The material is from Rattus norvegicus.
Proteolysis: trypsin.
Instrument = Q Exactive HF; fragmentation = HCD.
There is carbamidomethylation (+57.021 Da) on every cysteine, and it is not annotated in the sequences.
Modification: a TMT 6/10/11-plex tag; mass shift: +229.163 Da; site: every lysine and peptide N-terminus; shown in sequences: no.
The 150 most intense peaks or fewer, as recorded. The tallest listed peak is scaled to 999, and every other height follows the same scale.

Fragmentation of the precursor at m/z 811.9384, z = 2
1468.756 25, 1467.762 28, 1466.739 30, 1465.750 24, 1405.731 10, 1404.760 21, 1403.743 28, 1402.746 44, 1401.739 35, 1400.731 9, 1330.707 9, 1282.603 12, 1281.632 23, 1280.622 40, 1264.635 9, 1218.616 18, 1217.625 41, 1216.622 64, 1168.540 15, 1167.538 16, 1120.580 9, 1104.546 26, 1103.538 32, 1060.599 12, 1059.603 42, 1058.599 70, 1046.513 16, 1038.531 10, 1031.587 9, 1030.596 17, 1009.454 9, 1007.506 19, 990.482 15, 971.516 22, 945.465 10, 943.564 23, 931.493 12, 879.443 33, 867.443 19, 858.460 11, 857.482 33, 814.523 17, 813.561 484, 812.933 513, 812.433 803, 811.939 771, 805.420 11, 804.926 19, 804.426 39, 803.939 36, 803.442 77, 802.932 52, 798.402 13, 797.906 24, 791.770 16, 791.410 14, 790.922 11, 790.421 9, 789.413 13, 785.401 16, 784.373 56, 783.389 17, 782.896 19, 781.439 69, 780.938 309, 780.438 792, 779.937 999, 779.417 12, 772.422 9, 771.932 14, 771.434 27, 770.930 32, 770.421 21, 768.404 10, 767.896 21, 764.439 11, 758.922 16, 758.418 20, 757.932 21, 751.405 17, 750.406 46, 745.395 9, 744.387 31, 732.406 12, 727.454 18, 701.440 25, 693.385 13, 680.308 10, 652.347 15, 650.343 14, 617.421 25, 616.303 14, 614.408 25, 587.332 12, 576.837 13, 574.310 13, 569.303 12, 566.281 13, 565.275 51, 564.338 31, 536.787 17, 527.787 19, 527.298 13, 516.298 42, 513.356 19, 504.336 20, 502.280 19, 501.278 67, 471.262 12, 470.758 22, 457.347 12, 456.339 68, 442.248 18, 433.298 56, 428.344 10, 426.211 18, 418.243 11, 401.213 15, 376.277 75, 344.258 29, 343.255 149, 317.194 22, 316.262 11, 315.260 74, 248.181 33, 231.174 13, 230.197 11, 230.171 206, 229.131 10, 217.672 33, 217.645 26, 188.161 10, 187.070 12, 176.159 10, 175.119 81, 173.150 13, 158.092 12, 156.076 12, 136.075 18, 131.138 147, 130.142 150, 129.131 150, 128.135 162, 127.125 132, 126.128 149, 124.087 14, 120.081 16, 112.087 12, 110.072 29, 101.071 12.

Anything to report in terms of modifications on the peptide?
Yes, the following: oxidation on M9.

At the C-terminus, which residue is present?
Arginine, i.e. R.

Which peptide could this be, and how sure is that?
ILGTSLEDM(ox)TAAR, probability 0.99

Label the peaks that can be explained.
y1	175.12
y3	317.19
y4	418.24
y5	565.28
y6	680.31
y9	1009.45
y11	1167.54
y12	1280.62
b1	343.26
b2	456.34
b3	513.36
b4	614.41
b5	701.44
b6	814.52
b7	943.56
b8	1058.60
y1-NH3	158.09
y2-NH3	229.13
y4-NH3	401.21
y5-CH4SO	501.28
y6-CH4SO	616.30
y9-CH4SO	945.47
y10-CH4SO	1046.51
y11-CH4SO	1103.54
y12-CH4SO	1216.62
a1	315.26
a2	428.34
a8	1030.60
prec-CH4SO++	779.94
prec-H2O++	802.93
prec++	811.94
immonium R-NH3	112.09
whole tag	230.17
reporter ion	126.13
reporter ion	127.13
reporter ion	128.14
reporter ion	129.13
reporter ion	130.14
reporter ion	131.14
whole tag M+1	231.17
a1 M+1	316.26
b1 M+1	344.26
b2 M+1	457.35
y5-CH4SO M+1	502.28
y5 M+1	566.28
prec-CH4SO++ M+1	780.44
prec-CH4SO++ M+2	780.94
prec-CH4SO++ M+3	781.44
prec++ M+1	812.43
prec++ M+2	812.93
b8 M+1	1059.60
b8 M+2	1060.60
y11-CH4SO M+1	1104.55
y11 M+1	1168.54
y12-CH4SO M+1	1217.63
y12 M+1	1281.63

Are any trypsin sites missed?
There are none.